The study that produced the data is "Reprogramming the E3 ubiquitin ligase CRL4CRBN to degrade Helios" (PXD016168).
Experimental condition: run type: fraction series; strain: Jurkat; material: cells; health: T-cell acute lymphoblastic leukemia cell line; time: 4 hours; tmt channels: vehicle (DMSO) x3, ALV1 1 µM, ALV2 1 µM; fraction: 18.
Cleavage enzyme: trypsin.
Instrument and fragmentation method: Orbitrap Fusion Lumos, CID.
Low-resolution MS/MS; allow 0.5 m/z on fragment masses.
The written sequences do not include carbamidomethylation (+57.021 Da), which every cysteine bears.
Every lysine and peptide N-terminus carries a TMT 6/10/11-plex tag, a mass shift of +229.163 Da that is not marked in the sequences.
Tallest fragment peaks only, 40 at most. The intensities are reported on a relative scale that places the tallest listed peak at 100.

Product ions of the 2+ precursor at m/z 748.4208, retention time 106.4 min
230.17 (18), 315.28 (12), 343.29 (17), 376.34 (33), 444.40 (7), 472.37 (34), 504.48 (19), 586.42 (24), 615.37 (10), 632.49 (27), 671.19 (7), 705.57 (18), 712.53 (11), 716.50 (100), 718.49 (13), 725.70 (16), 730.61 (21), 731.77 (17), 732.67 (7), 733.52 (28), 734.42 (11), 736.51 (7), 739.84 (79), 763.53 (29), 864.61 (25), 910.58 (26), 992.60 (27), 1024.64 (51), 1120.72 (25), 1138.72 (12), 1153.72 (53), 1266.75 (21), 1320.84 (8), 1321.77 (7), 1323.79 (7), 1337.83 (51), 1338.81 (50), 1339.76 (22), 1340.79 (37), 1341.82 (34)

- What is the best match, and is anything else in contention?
  LENFMQQK - 99%

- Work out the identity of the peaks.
  y1+: 376.34
y2+: 504.48
y3+: 632.49
y4+: 763.53
y5+: 910.58
y6+: 1024.64
y7+: 1153.72
b1+: 343.29
b2+: 472.37
b3+: 586.42
b4+: 733.52
b5+: 864.61
b6+: 992.60
b7+: 1120.72
y3-NH3+: 615.37
b4-NH3+: 716.50
a1+: 315.28
a2+: 444.40
prec-H2O++: 739.84
b4+ M+1: 734.42

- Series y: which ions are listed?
  y1, y2, y3, y4, y5, y6 and y7.

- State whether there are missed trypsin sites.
  No missed sites.

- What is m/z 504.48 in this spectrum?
  Peak m/z 504.48 -> y2+: the last 2 residues (QK), charge 1+.

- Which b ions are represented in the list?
  b1, b2, b3, b4, b5, b6 and b7.